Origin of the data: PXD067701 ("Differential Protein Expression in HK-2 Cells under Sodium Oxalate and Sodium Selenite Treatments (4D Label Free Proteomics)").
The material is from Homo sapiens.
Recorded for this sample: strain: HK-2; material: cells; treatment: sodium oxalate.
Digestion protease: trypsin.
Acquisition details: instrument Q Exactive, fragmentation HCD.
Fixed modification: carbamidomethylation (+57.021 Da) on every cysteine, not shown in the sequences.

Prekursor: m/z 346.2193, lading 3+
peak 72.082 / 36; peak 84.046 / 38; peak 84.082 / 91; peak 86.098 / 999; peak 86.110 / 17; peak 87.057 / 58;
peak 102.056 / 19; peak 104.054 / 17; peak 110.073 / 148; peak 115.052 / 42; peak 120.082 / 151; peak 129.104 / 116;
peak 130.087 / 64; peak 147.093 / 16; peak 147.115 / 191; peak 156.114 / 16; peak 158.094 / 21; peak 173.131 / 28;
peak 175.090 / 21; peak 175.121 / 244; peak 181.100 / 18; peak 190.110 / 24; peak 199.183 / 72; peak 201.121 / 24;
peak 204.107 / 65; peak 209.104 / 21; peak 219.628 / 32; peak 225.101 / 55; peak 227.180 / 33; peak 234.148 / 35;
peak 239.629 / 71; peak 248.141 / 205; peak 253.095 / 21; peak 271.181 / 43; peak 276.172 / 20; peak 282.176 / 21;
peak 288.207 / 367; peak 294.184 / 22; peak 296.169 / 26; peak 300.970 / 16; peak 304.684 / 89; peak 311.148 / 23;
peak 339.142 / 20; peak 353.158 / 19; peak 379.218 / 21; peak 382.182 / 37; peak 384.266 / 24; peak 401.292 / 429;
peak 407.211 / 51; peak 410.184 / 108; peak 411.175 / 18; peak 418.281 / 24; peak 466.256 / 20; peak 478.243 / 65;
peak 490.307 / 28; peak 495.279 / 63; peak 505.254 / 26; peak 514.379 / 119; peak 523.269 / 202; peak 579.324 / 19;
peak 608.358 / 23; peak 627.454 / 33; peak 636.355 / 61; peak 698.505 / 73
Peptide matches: {"GGSHALLLLR": "99%"}
Modifications: none; Calculated monoisotopic mass: 1035.6189 Da; Precursor mass error: +16.5 ppm; Share of listed intensity explained: 64%; Cleavages seen: 9 of 9; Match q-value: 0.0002; Precursor neutral mass: 1035.636 Da; Peptide ends: one end was not made by the enzyme; Stretches of unproven order: none
Fragment ions: 86.098: immonium L/I; 401.292: y3; 288.207: y2; 175.121: y1; 523.269: b6; 110.073: immonium H; 514.379: y4; 410.184: b5; 698.505: y6; 199.183: LL-CO internal; 636.355: b7; 87.057: a2; 225.101: SH internal; 271.181: y2-NH3; 115.052: b2; 227.180: LL internal; 490.307: y9++; 505.254: b6-H2O; 384.266: y3-NH3; 418.281: y7++; 608.358: a7; 311.148: a4; 158.094: y1-NH3; 209.104: HA internal; 339.142: b4